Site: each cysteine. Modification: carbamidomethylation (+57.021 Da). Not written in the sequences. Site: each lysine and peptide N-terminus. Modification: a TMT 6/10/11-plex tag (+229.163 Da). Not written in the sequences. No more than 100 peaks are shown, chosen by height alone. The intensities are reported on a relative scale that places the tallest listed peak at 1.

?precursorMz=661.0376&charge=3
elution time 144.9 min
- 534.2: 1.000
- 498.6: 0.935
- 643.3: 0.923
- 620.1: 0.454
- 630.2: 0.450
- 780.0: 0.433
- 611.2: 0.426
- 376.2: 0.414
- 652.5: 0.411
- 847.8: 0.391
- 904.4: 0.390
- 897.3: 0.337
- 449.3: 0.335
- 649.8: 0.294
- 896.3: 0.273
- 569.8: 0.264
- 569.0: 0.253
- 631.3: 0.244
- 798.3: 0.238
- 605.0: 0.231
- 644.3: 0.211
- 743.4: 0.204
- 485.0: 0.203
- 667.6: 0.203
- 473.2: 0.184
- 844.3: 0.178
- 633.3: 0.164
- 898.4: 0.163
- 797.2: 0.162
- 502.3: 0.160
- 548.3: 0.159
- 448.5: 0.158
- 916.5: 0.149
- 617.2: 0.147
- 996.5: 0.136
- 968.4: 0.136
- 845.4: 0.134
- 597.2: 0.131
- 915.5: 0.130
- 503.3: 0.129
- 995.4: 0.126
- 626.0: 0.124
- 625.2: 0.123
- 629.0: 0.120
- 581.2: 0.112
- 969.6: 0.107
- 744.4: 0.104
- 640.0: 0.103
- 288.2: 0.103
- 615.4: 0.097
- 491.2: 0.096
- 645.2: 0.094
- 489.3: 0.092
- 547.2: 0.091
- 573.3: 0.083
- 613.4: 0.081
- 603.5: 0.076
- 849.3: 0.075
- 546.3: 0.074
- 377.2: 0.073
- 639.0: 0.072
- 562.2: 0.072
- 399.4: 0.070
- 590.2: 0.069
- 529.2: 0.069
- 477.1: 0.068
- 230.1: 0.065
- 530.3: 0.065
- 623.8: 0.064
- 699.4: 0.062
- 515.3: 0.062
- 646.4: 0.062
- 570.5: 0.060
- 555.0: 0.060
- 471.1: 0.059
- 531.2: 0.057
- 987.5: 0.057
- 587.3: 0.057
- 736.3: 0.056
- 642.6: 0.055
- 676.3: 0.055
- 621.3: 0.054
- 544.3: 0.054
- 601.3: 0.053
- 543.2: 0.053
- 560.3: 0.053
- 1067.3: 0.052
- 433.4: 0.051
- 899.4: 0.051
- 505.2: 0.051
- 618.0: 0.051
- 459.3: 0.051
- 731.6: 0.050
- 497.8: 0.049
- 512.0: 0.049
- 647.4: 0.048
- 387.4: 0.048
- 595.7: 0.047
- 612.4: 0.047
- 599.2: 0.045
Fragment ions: y(2) at 288.2; y(3) at 387.4; a(2) at 459.3; y(4) at 502.3; b(7)^2 at 534.2; y(10)^2 at 543.2; b(9)^2 at 620.1; y(5) at 630.2; y(5) isotope at 631.3; b(3)-NH3 at 633.3; b(10)^2 at 676.3; y(6) at 743.4; y(6) isotope at 744.4; b(4) at 797.2; y(7) at 844.3; b(13)^2 at 847.8; b(5) at 896.3; b(14)^2 at 904.4; y(8) at 915.5; b(6) at 995.4
Candidate sequences:
1. QEYFVVAATLQDVIR (99%)
Elemental formula: C88[13C]4H146N21[15N]O26 | Matched intensity: 29% | Bonds covered: 11 of 14 | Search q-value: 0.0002 | Protein's organism: Mus musculus | Observed mass: 1980.091 Da

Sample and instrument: The sample was sourced from Mus musculus. Experimental condition: material: liver; strain: Collaborative Cross inbred strains (mixed); mixed: 10 Collaborative Cross mice of both sexes plus pooled reference channel. Proteolytic enzyme: trypsin. Tandem mass spectra were obtained on Orbitrap Fusion Lumos by means of CID fragmentation. The fragment scans are low resolution (about ±0.5 m/z).